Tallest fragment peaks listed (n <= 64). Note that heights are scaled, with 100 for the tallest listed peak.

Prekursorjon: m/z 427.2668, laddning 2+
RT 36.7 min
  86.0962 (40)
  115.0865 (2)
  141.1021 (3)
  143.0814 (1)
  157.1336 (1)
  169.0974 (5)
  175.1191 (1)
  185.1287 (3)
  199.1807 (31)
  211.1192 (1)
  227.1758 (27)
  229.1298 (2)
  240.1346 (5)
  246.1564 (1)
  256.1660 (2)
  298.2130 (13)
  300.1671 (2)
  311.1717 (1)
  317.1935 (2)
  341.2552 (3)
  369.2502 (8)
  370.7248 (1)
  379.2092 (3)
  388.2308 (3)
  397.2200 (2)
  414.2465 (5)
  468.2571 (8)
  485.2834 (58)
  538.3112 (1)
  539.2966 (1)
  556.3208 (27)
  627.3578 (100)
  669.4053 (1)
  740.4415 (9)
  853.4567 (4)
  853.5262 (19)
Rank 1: LLAAPAARA [firm]
Molecular formula: C38H68N12O10 | Theoretical neutral mass: 852.5181 Da | Precursor mass error: +1.1 ppm | Share of listed intensity explained: 95% | Cleavages seen: 7 of 8
What each peak is:
- 86.0962: immonium L/I
- 115.0865: int(AA-CO)
- 141.1021: int(AP-CO)
- 143.0814: int(AA)
- 157.1336: int(LA-CO)
- 169.0974: int(AP)
- 185.1287: int(LA)
- 199.1807: a2
- 227.1758: b2
- 229.1298: y2-NH3
- 240.1346: int(AAP)
- 246.1564: y2
- 256.1660: int(LAA)
- 298.2130: b3
- 300.1671: y3-NH3
- 311.1717: int(AAPA)
- 317.1935: y3
- 341.2552: a4
- 369.2502: b4
- 370.7248: y8 2+
- 388.2308: y4
- 468.2571: y5-NH3
- 485.2834: y5
- 539.2966: y6-NH3
- 556.3208: y6
- 627.3578: y7
- 740.4415: y8
- 853.5262: precursor

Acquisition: The specimen is from Homo sapiens. The sample: run type: fraction series; strain: SK-N-MC expressing HLA-A*02:01; material: cells; health: Ewing sarcoma; treatment: untreated; extract: HLA class I peptides (bb7.2 immunoprecipitation); fraction: 3. Keep in mind that nobody digested this sample with a protease before measuring it. The peptides were measured on Orbitrap Fusion.